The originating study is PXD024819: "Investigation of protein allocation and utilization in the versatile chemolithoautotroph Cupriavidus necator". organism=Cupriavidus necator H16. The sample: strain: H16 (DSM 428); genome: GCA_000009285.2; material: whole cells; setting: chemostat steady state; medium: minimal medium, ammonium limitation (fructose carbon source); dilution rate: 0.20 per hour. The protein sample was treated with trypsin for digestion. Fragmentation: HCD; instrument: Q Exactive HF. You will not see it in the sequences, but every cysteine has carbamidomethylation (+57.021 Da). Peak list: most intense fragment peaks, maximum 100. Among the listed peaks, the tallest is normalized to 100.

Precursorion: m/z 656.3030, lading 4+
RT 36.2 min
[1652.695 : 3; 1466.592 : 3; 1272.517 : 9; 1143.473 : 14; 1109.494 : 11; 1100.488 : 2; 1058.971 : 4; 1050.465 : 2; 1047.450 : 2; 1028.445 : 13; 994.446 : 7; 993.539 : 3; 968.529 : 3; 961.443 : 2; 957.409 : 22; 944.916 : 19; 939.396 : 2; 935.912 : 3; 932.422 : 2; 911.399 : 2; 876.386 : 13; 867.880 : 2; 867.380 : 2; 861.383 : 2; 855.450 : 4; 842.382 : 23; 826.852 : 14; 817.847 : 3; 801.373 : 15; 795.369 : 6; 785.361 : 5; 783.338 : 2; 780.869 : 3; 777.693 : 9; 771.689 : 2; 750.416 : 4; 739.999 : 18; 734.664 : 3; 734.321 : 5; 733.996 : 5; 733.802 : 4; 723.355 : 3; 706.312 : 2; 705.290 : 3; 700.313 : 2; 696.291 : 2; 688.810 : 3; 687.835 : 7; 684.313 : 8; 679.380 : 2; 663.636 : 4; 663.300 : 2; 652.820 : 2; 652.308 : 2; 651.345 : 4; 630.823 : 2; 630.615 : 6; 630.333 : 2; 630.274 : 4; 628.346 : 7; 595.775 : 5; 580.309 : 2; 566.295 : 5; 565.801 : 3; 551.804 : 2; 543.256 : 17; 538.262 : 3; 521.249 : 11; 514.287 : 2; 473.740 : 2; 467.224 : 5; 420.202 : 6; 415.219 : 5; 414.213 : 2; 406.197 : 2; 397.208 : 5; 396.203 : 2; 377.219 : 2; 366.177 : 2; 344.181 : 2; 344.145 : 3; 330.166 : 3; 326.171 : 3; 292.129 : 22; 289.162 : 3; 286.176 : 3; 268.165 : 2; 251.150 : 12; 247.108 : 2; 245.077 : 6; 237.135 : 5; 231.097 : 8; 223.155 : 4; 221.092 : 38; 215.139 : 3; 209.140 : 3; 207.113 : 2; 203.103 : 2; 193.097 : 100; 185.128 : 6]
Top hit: GYAITEVHVSVGHEDAN(deam)GTYTMNR 0.99
PTMs: deamidation on N17
Molecular formula: C111H168N32O40S
Calculated monoisotopic mass: 2621.1816 Da
Share of listed intensity explained: 75%
Bond coverage: 21 of 23
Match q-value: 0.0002
Species: Cupriavidus necator
Measured neutral mass: 2621.183 Da
Fragment matches:
185.128  AI internal
193.097  a2
203.103  TE-CO internal
209.140  VH-CO internal
215.139  IT internal
221.092  b2
231.097  TE internal
237.135  VH internal
245.077  ED internal
268.165  AIT-H2O internal
286.176  AIT internal
289.162  y2
292.129  b3
326.171  ITE-H2O internal
330.166  TEV internal
344.181  ITE internal
366.177  EVH internal
415.219  AITE internal
420.202  y3
467.224  TEVH internal
521.249  y4
630.274  y17+++
630.615  y17+++ 13C
663.300  y18+++
663.636  y18+++ 13C
684.313  y5
696.291  y12-H2O++
705.290  y12++
706.312  y19+++
733.802  y13++
739.999  y20+++
777.693  y21+++
783.338  y14++
785.361  y6
801.373  y22+++
817.847  y15-H2O++
826.852  y15++
842.382  y7
867.380  y16-H2O++
867.880  y16-NH3++
876.386  y16++
935.912  y17-H2O++
939.396  y8-H2O
944.916  y17++
957.409  y8
994.446  y18++
1028.445  y9
1050.465  y19-NH3++
1058.971  y19++
1100.488  y20-H2O++
1109.494  y20++
1143.473  y10
1272.517  y11
1466.592  y13
1652.695  y15